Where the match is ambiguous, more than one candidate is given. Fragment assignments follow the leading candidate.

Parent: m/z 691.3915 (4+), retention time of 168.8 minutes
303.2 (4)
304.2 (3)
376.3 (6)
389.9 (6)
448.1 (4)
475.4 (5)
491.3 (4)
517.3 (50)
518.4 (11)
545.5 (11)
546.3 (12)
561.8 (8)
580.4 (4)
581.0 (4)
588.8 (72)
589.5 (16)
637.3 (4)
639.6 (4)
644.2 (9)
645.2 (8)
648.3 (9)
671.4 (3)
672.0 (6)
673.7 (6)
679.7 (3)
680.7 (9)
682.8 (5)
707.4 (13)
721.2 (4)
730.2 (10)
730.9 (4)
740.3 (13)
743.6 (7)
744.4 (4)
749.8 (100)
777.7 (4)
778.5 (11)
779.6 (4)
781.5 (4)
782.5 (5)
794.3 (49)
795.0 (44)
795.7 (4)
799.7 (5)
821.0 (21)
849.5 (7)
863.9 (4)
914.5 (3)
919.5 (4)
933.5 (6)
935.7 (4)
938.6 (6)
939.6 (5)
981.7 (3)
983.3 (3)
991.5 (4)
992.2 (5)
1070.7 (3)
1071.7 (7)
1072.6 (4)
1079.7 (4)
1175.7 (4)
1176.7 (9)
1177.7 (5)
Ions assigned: y4 = 546.3; y6 = 782.5; y9 = 1079.7; y10 = 1176.7; y10²⁺ = 588.8; y19³⁺ = 749.8; b3 = 517.3; b10²⁺ = 680.7; b11²⁺ = 730.2; b12²⁺ = 794.3; y11-H2O²⁺ or y11-NH3²⁺ = 644.2; b3 iso1 = 518.4; y10 iso1 = 1177.7
Putative peptide: (tmt)-ATDLRPIYISVQPPSLHVLEQ(deam)R [moderate] or (tmt)-ATDLRPIYISVQ(deam)PPSLHVLEQR [very weak]
The doubt is over which residue is modified.
Observed mass: 2761.537 Da

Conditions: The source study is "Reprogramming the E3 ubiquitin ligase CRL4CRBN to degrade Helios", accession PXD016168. Organism(s): Homo sapiens. Sample details: run type: fraction series; strain: Jurkat; material: cells; health: T-cell acute lymphoblastic leukemia cell line; time: 4 hours; tmt channels: vehicle (DMSO) x3, ALV1 1 µM, ALV2 1 µM; fraction: 12. Protease used: trypsin. The instrument was Orbitrap Fusion Lumos, and the fragmentation method was CID. The fragment scans are low resolution (about ±0.5 m/z).